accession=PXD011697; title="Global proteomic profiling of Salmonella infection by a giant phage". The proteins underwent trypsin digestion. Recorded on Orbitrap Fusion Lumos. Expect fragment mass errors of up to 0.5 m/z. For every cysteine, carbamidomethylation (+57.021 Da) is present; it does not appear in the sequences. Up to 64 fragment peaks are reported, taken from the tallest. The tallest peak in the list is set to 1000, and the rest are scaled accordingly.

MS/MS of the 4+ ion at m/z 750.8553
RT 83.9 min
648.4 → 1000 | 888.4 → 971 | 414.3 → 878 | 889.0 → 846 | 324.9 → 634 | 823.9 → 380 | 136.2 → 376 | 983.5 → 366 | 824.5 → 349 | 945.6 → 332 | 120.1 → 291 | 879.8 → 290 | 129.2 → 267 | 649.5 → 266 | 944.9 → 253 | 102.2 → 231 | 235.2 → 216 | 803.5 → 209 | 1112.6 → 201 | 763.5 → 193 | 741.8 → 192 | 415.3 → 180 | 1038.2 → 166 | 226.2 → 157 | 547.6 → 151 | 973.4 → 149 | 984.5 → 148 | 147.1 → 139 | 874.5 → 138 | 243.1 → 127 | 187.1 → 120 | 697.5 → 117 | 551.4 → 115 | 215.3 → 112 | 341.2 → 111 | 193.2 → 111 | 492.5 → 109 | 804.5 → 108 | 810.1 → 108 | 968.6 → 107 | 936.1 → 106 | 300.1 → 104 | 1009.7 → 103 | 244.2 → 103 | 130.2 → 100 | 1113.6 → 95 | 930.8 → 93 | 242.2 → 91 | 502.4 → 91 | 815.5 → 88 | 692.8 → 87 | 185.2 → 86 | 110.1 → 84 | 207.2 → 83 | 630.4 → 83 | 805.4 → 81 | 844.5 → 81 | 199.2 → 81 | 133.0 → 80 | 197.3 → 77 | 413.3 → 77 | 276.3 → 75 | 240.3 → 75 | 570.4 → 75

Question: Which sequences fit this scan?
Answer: KPDSLFDYRFDDFEIEGYDPHPGIK
Assignment confidence: 0.99

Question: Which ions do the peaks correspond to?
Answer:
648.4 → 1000 y6 | 888.4 → 971 b14++ | 414.3 → 878 y4 | 889.0 → 846 ? | 324.9 → 634 y6++ | 823.9 → 380 b13++ | 136.2 → 376 Y immonium | 983.5 → 366 y9 | 824.5 → 349 ? | 945.6 → 332 ? | 120.1 → 291 F immonium | 879.8 → 290 ? | 129.2 → 267 ? | 649.5 → 266 y6 iso1 | 944.9 → 253 b15++ | 102.2 → 231 ? | 235.2 → 216 ? | 803.5 → 209 b7 | 1112.6 → 201 y10 | 763.5 → 193 y7 | 741.8 → 192 ? | 415.3 → 180 y4 iso1 | 1038.2 → 166 b17++ | 226.2 → 157 b2 | 547.6 → 151 ? | 973.4 → 149 ? | 984.5 → 148 y9 iso1 | 147.1 → 139 y1 | 874.5 → 138 ? | 243.1 → 127 ? | 187.1 → 120 ? | 697.5 → 117 ? | 551.4 → 115 y5 | 215.3 → 112 ? | 341.2 → 111 b3 | 193.2 → 111 ? | 492.5 → 109 y9++ | 804.5 → 108 b7 iso1 | 810.1 → 108 ? | 968.6 → 107 ? | 936.1 → 106 b15-H2O++ | 300.1 → 104 ? | 1009.7 → 103 b16++ | 244.2 → 103 ? | 130.2 → 100 ? | 1113.6 → 95 y10 iso1 | 930.8 → 93 ? | 242.2 → 91 y2-H2O | 502.4 → 91 ? | 815.5 → 88 ? | 692.8 → 87 b11++ | 185.2 → 86 ? | 110.1 → 84 H immonium | 207.2 → 83 ? | 630.4 → 83 y6-H2O or b15+++ | 805.4 → 81 ? | 844.5 → 81 ? | 199.2 → 81 ? | 133.0 → 80 ? | 197.3 → 77 ? | 413.3 → 77 ? | 276.3 → 75 y5++ | 240.3 → 75 ? | 570.4 → 75 ?

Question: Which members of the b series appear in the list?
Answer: b2, b3, b7, b11, b13, b14, b15, b16 and b17.

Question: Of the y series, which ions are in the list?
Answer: y1, y4, y5, y6, y7, y9 and y10.